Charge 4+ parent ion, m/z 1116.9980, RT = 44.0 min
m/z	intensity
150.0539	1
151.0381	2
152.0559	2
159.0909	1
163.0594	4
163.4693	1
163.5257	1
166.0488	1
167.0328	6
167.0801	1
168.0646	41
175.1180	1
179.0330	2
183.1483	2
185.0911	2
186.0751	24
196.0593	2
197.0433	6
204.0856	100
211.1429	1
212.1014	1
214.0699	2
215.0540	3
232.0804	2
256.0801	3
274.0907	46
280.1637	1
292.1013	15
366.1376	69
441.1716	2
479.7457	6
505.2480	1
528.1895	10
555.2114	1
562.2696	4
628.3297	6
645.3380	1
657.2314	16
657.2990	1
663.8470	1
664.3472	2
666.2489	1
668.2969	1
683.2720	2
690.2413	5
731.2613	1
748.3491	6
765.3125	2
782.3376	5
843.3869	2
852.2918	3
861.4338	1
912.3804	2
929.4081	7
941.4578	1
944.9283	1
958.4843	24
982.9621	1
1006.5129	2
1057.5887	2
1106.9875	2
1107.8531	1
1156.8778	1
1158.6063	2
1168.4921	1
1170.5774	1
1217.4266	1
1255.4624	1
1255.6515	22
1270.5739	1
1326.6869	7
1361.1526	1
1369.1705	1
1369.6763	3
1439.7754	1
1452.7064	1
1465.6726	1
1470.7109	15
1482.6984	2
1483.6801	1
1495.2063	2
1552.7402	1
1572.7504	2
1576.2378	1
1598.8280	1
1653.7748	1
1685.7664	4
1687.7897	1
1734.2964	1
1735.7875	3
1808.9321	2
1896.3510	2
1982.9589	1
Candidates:
- NPNNDQVFPNGTLAPSIPIWGGSWR, glycosylated (about 1728 Da of glycan, composition uncertain), probability 90%
Peaks accounted for: 175.12 y1, 505.25 y4, 562.27 y5, 748.35 y6, 861.43 y7, 958.48 y8, 479.75 y8^2, 1158.61 y10, 1255.65 y11, 628.33 y11^2, 1326.69 y12, 663.85 y12^2, 1439.78 y13, 1808.93 y17, 212.10 b2, 555.21 b5, 683.27 b6, 782.34 b7, 929.41 b8, 1482.70 b14, 941.46 y8-NH3, 666.25 b6-NH3, 765.31 b7-NH3, 912.38 b8-NH3, 1465.67 b14-NH3, 168.06 oxonium HexNAc-2H2O, 186.08 oxonium HexNAc-H2O, 204.09 oxonium HexNAc, 366.14 oxonium HexHexNAc, 528.19 oxonium Hex2HexNAc, 1369.17 Y0^2, 1470.71 Y1^2, 1734.30 Y4^2, 167.08 int(PS-H2O), 183.15 int(IP-CO), 185.09 int(PS), 211.14 int(IP), 441.17 int(PNND), 668.30 int(PNNDQV), 159.09 W immonium, 664.35 y12^2+i, 1369.68 Y0^2+i

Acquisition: The proteins underwent trypsin digestion. For these spectra the fragmentation method was HCD.